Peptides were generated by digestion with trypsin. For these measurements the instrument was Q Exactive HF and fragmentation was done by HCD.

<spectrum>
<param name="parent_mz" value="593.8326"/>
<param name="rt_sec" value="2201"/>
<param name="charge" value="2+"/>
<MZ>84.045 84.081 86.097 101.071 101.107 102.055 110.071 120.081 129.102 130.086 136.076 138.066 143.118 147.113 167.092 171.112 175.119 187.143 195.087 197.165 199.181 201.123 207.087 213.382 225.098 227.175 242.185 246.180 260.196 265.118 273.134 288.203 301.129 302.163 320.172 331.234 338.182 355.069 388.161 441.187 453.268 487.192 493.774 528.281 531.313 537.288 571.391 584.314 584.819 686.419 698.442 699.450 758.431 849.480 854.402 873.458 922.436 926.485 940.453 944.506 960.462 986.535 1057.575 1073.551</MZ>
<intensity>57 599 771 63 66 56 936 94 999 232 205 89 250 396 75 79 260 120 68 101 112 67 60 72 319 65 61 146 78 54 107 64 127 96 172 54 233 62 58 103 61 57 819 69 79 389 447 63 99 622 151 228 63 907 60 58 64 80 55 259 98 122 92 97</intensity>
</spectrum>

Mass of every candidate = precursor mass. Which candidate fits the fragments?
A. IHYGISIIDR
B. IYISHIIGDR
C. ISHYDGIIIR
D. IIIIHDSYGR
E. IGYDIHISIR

C (ISHYDGIIIR). The b and y ion matches total 3 for A, 2 for B, 10 for C, 3 for D and 4 for E.

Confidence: 99%
Peak annotations:
86.10: immonium L/I
110.07: immonium H
136.08: immonium Y
143.12: internal-GI-CO
171.11: internal-GI
175.12: y1
199.18: internal-II-CO
201.12: b2
207.09: internal-SH-H2O
225.10: internal-SH
227.18: internal-II
273.13: internal-HY-CO
288.20: y2
301.13: internal-HY
320.17: b3-H2O
338.18: b3
388.16: internal-SHY
493.77: y8++
528.28: y9-H2O++
537.29: y9++
571.39: y5
686.42: y6
849.48: y7
986.54: y8